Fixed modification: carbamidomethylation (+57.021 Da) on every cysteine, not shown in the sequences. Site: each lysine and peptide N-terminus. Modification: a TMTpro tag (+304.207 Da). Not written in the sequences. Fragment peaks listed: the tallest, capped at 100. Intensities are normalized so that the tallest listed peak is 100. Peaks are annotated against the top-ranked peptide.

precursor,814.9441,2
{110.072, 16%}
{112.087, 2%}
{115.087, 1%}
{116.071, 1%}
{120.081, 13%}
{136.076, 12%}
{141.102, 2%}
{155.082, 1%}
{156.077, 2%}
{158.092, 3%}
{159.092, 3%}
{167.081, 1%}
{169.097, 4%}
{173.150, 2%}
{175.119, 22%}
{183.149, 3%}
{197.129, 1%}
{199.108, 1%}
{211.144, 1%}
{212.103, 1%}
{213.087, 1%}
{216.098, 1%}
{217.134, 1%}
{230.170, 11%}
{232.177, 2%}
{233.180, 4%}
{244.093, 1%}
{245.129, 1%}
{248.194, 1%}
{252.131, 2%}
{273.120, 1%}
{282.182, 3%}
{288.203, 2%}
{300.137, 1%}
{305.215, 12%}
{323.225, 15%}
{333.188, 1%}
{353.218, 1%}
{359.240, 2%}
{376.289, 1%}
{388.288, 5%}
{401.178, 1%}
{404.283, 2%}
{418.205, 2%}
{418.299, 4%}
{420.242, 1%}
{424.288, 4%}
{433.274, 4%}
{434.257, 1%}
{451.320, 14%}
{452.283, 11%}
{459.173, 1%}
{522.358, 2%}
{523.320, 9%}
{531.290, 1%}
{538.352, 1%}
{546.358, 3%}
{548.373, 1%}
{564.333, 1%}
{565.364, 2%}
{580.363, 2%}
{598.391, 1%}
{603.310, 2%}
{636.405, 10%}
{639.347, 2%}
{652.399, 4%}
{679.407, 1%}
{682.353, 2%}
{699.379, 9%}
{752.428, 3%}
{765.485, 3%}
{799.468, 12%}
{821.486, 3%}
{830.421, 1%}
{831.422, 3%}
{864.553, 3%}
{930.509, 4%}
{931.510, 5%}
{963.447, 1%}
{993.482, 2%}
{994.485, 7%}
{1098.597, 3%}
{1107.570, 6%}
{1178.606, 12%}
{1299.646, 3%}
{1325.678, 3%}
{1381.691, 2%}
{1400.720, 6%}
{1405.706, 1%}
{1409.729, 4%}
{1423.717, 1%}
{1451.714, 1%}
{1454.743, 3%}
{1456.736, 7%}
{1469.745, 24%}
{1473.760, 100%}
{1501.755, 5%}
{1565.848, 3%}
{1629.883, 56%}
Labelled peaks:
- y1 +R, 175.119
- y4 +AGD, 418.205
- y5 +I, 531.290
- y7 +PA, 699.379
- y8 +M, 830.421
- y9 +Y, 993.482
- b1 +F, 452.283
- b2 +A, 523.320
- b3 +L, 636.405
- b4 +Y, 799.468
- b5 +M, 930.509
- b7 +PA, 1098.597
- y1-NH3, 158.092
- y2-NH3, 273.120
- y4-NH3, 401.178
- y7-NH3, 682.353
- a1, 424.288
- int AGD, 244.093
- int PAI, 282.182
- int MPA, 300.137
- int PAIA, 353.218
- immonium R-NH3, 112.087
- immonium F, 120.081
- immonium Y, 136.076
- whole tag, 305.215
Putative peptide: FALYMPAIAGDR [almost certain, 99%]
Modifications: only the fixed ones
Molecular formula: C69[13C]7H118N16[15N]2O19S
Theoretical neutral mass: 1627.8717 Da
Matched intensity: 26%
Backbone bonds with an ion: 8 of 11
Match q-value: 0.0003
Precursor neutral mass: 1627.874 Da

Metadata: Species of origin: Python bivittatus. Sample conditions: material: heart ventricle tissue; mixed: pooled feeding timepoints (TMT multiplex). The protease used was trypsin. The mass spectrometer used for acquisition was Q Exactive HF-X. Where isotope peaks gave a fragment's charge, it was converted to its singly charged m/z.